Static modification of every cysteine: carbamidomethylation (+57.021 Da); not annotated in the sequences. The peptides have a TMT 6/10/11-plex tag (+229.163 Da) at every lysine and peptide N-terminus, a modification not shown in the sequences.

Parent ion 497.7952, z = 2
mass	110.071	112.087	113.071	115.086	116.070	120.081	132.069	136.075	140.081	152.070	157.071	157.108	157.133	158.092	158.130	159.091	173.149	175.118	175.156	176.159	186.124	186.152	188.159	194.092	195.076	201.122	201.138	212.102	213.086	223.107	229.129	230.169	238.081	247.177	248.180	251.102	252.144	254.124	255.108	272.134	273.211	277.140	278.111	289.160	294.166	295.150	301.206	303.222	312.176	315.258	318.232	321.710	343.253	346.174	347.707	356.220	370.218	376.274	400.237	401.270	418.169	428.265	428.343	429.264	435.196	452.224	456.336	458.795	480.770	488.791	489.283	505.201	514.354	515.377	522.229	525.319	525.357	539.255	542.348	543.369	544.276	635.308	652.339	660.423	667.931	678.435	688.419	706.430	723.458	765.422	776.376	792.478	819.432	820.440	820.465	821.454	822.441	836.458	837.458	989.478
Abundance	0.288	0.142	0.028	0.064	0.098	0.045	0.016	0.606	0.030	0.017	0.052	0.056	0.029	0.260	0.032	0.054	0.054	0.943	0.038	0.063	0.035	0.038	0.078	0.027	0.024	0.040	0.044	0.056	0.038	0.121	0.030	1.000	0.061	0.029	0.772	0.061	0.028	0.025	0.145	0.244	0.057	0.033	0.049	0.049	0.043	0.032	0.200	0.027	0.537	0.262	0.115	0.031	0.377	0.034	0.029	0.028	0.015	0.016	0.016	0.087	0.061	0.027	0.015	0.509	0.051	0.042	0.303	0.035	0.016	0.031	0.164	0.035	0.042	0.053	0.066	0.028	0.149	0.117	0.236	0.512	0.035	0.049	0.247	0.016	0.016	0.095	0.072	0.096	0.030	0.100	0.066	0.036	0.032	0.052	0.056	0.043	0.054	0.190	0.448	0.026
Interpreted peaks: 175.118 = y_1 +R, 289.160 = y_3 +GG, 652.339 = y_6 +YVT, 343.253 = b_1 +L, 706.430 = b_4 +YVT, 820.465 = b_6 +GG, 157.108 = y_1-H2O, 158.092 = y_1-NH3, 272.134 = y_3-NH3, 635.308 = y_6-NH3, 688.419 = b_4-H2O, 315.258 = a_1, 678.435 = a_4, 792.478 = a_6, 488.791 = p-H2O++, 112.087 = imm(R-NH3), 136.075 = imm(Y), 230.169 = tag ion
Hits:
* LYVTGGR, probability 75%

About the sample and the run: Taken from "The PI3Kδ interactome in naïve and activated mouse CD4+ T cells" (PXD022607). Species: Mus musculus. The sample: material: CD4+ T cell blasts; extract: streptavidin affinity purification; mixed: p110δ-AviTag vs control pull-down, unstimulated vs TCR-stimulated. Proteolysis: trypsin. The mass spectrometer used was Q Exactive Plus, with HCD as the fragmentation method.